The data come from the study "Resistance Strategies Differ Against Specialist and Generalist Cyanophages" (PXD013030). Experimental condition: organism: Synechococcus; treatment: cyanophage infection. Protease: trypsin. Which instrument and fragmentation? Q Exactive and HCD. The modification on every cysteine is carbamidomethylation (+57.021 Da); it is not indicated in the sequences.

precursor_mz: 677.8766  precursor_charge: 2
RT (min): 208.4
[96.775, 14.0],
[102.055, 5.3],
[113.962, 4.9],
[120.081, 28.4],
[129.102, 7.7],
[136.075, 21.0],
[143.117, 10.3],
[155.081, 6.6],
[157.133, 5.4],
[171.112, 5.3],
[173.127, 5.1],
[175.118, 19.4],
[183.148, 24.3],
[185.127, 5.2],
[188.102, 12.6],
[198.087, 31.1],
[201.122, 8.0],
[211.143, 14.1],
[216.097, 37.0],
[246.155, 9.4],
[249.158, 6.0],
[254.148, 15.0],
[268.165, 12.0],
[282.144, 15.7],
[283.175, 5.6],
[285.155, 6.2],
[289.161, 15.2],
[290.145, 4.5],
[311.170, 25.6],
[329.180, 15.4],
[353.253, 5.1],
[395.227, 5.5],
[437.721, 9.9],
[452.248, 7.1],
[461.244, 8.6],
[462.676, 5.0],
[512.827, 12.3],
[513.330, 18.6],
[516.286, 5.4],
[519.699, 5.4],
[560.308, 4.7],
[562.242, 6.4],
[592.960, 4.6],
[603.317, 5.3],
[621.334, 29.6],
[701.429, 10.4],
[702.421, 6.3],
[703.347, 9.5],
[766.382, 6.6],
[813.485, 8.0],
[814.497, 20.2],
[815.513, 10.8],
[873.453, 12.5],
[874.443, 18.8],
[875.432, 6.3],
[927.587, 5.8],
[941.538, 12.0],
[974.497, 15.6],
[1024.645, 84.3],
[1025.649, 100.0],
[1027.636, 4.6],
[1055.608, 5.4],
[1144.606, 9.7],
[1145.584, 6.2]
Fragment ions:
175.118 → y1
289.161 → y2
703.347 → y5
873.453 → y7
974.497 → y8
1144.606 → y10
621.334 → y11^2
211.143 → b2
268.165 → b3
183.148 → a2
Likeliest peptide: LPGLTGLWLDNR
Chance of being right: 99%
PTMs: none
Theoretical neutral mass: 1353.7405 Da
Explained intensity: 18%
Backbone bonds with an ion: 8 of 11
Observed mass: 1353.739 Da
Order taken from the database: G6-L7, W8-D10